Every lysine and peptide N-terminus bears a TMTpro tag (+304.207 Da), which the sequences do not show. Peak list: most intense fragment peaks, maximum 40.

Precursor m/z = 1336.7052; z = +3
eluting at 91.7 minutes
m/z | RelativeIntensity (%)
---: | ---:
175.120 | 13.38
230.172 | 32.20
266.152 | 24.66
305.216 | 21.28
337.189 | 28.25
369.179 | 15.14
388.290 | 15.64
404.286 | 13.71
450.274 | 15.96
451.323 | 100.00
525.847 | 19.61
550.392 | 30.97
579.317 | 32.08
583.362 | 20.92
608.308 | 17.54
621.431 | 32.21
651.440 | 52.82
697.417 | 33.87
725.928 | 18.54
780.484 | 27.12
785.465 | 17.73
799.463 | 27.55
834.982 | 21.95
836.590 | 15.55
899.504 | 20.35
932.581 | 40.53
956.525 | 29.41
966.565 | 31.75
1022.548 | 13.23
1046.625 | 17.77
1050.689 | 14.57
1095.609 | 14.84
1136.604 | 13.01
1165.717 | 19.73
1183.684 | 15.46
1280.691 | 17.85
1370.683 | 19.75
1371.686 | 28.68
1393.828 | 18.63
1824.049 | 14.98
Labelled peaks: [(451.323, "y1"), (550.392, "y2"), (651.440, "y3"), (780.484, "y4"), (966.565, "y5"), (1095.609, "y6"), (1280.691, "y8"), (404.286, "b1"), (836.590, "b2"), (1050.689, "b4"), (525.847, "b4^2"), (1165.717, "b5"), (583.362, "b5^2"), (1393.828, "b7"), (697.417, "b7^2"), (725.928, "b8^2"), (799.463, "b9^2"), (834.982, "b10^2"), (899.504, "b11^2"), (956.525, "b13^2"), (305.216, "intact tag")]
Best match: VKVDDLDGFAEGGMIDQETVNAEWETVK
Chance of being right: 0.99
Could also be: none found
PTMs: only the fixed ones
Precursor error: +7.0 ppm
Backbone bonds with an ion: 17 of 27
Protein: SR-related and CTD-associated factor 8 (Scaf8, Q6DID3)
Location: 576-603
Protein's organism: Mus musculus
Observed mass: 4007.094 Da

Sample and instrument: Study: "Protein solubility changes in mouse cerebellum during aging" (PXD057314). The sample analysed here came from Mus musculus. The study examines how protein solubility in mouse cerebellum changes with age, profiling soluble and insoluble (insolubilome) tissue fractions. Samples were pooled in one 18-plex TMT set, and each run is one basic pH reverse phase fraction of that pooled mix. Proteins were proteolysed with trypsin. For these measurements the instrument was Orbitrap Exploris 480 and fragmentation was done by HCD.